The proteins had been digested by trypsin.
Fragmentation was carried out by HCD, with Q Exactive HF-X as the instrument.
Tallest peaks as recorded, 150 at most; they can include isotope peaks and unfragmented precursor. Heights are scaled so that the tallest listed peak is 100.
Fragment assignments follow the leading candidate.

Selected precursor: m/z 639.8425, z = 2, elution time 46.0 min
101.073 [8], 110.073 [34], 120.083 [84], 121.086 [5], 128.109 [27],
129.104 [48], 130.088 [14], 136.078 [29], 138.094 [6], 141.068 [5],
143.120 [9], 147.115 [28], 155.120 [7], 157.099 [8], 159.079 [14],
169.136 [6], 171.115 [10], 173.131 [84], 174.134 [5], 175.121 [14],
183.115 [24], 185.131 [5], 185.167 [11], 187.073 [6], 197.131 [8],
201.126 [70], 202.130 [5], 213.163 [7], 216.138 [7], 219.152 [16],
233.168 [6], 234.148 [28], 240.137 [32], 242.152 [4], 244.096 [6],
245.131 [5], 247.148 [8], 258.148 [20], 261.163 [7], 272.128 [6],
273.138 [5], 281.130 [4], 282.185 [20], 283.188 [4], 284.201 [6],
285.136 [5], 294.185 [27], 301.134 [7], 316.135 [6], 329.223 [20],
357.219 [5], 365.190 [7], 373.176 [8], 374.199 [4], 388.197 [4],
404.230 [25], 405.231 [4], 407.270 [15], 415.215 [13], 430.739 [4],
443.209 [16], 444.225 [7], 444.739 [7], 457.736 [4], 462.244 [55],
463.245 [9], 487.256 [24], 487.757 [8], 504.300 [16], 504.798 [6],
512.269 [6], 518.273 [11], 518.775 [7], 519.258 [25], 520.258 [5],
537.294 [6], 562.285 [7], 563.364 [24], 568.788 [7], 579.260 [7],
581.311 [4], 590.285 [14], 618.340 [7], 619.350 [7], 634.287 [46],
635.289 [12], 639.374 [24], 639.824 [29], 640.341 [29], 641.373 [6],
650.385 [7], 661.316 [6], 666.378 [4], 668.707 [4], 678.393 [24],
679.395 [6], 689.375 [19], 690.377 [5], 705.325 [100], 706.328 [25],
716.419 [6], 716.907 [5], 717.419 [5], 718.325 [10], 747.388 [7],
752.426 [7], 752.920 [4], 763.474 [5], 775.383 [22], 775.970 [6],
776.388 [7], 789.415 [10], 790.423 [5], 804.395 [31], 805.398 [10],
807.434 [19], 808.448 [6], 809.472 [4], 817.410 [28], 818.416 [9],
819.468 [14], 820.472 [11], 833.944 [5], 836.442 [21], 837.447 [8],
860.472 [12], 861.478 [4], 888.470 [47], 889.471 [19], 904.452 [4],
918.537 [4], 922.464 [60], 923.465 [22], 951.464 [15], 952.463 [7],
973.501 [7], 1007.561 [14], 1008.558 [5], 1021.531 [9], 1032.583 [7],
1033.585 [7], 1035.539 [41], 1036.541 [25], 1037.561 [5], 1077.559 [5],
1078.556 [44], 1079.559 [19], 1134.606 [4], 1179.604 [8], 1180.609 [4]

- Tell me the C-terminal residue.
  Residue: lysine (K).

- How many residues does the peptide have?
  It has 12 residues.

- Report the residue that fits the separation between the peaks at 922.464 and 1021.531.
  For a gap of 99.067, the match is valine (V), with residue mass 99.068.

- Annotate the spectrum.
  147.115 = y1 +K, 294.185 = y2 +F, 407.270 = y3 +I, 563.364 = y5 +GV, 678.393 = y6 +N[Deamidated], 807.434 = y7 +E, 922.464 = y8 +D, 1021.531 = y9 +V, 1078.556 = y10 +G, 1179.604 = y11 +T, 201.126 = b2 +VT, 258.148 = b3 +G, 357.219 = b4 +V, 129.104 = y1-H2O, 130.088 = y1-NH3, 904.452 = y8-H2O, 183.115 = b2-H2O, 240.137 = b3-H2O, 173.131 = a2, 329.223 = a4, 272.128 = internal GVD, 373.176 = internal TGVD, 120.083 = immonium F, 121.086 = immonium F M+1, 174.134 = a2 M+1, 202.130 = b2 M+1, 679.395 = y6 M+1, 923.465 = y8 M+1, 1079.559 = y10 M+1, 1180.609 = y11 M+1

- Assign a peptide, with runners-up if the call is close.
  VTGVDEN[Deamidated]GVIFK, probability 99%

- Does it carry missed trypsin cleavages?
  The peptide contains none.

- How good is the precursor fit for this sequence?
  +15.7 ppm, based on a calculated m/z of 639.8324.

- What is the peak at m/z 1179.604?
  m/z 1179.604 is identified as y11, representing the last 11 residues (TGVDENGVIFK), charge 1+.